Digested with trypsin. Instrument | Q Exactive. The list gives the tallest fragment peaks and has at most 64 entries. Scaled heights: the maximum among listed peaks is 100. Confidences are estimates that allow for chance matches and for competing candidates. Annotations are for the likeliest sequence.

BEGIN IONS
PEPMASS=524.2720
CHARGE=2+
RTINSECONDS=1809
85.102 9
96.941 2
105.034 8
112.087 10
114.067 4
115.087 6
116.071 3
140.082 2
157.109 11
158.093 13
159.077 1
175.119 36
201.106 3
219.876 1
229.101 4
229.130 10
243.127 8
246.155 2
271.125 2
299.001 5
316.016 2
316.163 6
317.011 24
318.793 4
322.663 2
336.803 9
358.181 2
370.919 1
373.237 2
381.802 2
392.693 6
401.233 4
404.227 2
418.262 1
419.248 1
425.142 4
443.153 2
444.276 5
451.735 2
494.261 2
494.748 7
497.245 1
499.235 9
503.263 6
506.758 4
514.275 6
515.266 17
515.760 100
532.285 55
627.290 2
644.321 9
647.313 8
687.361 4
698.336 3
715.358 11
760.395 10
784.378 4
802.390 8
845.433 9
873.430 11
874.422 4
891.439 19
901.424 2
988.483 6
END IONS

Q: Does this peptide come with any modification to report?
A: No, there is none to report.

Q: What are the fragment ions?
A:
112.09	imm. R-NH3
157.11	y(1)-H2O
158.09	y(1)-NH3
159.08	internal-AS
175.12	y(1)
229.13	y(2)-NH3
246.16	y(2)
271.13	b(2)-NH3
316.16	y(3)-NH3
322.66	b(5)²⁺
358.18	b(6)²⁺
373.24	a(3)
392.69	b(7)-H2O²⁺
401.23	b(3)
404.23	y(4)
499.24	b(4)-NH3
514.28	y(5)-H2O
515.27	parent-H2O²⁺
515.76	parent-NH3²⁺
532.29	y(5)
627.29	b(5)-NH3
644.32	b(5)
647.31	y(6)
687.36	a(6)
698.34	b(6)-NH3
715.36	b(6)
760.40	y(7)
784.38	b(7)-H2O
802.39	b(7)
845.43	a(8)
873.43	b(8)
891.44	y(8)

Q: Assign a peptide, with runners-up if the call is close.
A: RMLDQASAR (prob. 99%)

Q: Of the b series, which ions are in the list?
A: b3, b5, b6, b7 and b8.

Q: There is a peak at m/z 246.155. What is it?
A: The m/z 246.155 peak is y(2), meaning the last 2 residues (AR), charge 1+.

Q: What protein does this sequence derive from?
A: 40S ribosomal protein S26 (Tc00.1047053503801.20, Q4CYE4, Trypanosoma cruzi), residues 45 to 53.

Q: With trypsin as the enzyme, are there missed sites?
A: The chain stayed uncut after R1, which makes 1.